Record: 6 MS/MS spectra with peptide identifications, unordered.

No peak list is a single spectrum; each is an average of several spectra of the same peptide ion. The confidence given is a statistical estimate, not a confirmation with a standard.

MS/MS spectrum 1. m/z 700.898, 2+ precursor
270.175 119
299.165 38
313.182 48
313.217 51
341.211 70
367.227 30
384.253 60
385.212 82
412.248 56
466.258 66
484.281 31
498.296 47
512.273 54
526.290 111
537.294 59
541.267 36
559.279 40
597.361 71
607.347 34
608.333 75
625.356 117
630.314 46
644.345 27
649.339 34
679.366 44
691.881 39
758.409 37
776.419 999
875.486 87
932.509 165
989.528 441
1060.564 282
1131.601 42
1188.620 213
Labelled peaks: y4 (466.258), y5 (537.294), y6 (608.333), y7 (679.366), y8 (776.419), y9 (875.486), y10 (932.509), y11 (989.528), y12 (1060.564), y13 (1131.601), y14 (1188.620), y15^2 (644.345), b3 (270.175), b4 (341.211), b5 (412.248), b7 (526.290), b8 (625.356), y8-H2O (758.409), b8-H2O (607.347), a4 (313.217), a5 (384.253), a7 (498.296), a8 (597.361), parent-H2O^2 (691.881), internal-VGAA (299.165), internal-PAAATF (559.279)
Putative peptide: LVGAAGGVPAAATFAK, probability 0.99
Cleavages seen: 12 of 15

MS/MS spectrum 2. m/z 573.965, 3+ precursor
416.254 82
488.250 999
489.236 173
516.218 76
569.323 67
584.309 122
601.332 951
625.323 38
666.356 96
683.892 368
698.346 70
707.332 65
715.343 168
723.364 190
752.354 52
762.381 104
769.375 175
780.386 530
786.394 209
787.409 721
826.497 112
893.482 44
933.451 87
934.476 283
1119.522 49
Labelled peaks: y4 (488.250), y5 (601.332), y6 (787.409), y7 (934.476), b7 (715.343), b8 (786.394), b9 (933.451), b10 (1119.522), y5-NH3 (584.309)
Putative peptide: NLSLGTEAFWLGQQR, probability 0.90
Cleavages seen: 5 of 14

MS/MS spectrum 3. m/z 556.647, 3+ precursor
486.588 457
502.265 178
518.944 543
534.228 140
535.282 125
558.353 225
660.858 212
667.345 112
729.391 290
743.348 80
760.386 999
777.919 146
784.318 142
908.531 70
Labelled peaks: y4 (535.282), y6 (760.386), y11^2 (660.858), y12^2 (729.391), y13^2 (777.919), y13^3 (518.944), b8 (908.531), y6-NH3 (743.348), b5-H2O (502.265), internal-PHATIF (667.345)
Putative peptide: LPHATIFKPQQPYK, probability 0.90
Cleavages seen: 5 of 13

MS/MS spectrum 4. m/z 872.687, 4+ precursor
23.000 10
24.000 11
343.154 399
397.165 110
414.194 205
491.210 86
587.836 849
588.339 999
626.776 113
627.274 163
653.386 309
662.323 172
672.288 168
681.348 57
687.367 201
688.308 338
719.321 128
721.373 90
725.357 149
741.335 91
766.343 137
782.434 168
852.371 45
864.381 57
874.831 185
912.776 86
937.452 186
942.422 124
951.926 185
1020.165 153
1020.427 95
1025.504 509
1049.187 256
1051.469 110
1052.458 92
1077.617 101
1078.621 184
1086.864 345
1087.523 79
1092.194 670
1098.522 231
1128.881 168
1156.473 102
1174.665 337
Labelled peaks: y6 (653.386), y7 (782.434), y10 (1077.617), y11 (1174.665), y11^2 (587.836), y25^3 (912.776), y29^3 (1025.504), y30^3 (1049.187), y31^3 (1092.194), b3 (343.154), b4 (414.194), b7 (681.348), b4-NH3 (397.165), y11^2+i (588.339)
Putative peptide: NVEAPVAATVEDKEDVANMDNTPPVVEPPSKPK, probability 0.90
Cleavages seen: 9 of 32 | Species: Zea mays

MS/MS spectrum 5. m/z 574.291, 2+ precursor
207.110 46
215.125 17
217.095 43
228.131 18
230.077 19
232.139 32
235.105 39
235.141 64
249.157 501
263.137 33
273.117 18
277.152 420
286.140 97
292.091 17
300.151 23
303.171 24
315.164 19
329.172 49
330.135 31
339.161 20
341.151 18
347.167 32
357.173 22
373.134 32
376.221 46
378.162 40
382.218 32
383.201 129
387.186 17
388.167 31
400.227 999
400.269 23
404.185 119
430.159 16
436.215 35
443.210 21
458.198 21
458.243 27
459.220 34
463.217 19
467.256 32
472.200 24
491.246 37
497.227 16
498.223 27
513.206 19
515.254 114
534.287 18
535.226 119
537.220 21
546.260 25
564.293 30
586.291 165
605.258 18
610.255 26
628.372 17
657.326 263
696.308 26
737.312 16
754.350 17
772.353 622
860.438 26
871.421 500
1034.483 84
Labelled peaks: y2 (232.139), y4 (400.227), y5 (515.254), y6 (586.291), y7 (657.326), y8 (772.353), y9 (871.421), y9^2 (436.215), y10 (1034.483), b2 (277.152), b3 (376.221), b4 (491.246), y4-H2O (382.218), y4-NH3 (383.201), y5-NH3 (498.223), y8-H2O (754.350), a2 (249.157), internal-YV-CO (235.141), internal-YV (263.137), internal-VDA (286.140), internal-VDAA (357.173), internal-DAAD (373.134), internal-YVD (378.162)
Putative peptide: LYVDAADPAGR, probability 0.99
Cleavages seen: 8 of 10

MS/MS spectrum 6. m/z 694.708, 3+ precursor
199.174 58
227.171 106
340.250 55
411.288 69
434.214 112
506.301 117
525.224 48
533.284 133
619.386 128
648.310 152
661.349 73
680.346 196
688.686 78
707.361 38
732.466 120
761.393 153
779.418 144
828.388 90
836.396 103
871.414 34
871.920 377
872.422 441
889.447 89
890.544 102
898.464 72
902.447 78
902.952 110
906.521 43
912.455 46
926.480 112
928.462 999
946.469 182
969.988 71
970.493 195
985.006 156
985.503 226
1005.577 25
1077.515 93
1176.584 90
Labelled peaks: y4 (434.214), y5 (533.284), y6 (648.310), y7 (761.393), y8 (889.447), y9 (946.469), y10 (1077.515), y11 (1176.584), y15^2 (836.396), y16^2 (871.920), y17^2 (928.462), y18^2 (985.006), b2 (227.171), b3 (340.250), b4 (411.288), b8 (906.521), b9 (1005.577), b12^2 (661.349), y8-NH3 (872.422), a2 (199.174), parent-H2O^3 (688.686), y18^2+i (985.503)
Putative peptide: LLIAQMHVVMGQLDVASEK, probability 0.99
Cleavages seen: 12 of 18

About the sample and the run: Sample: Zea mays. Fragmentation method: CID.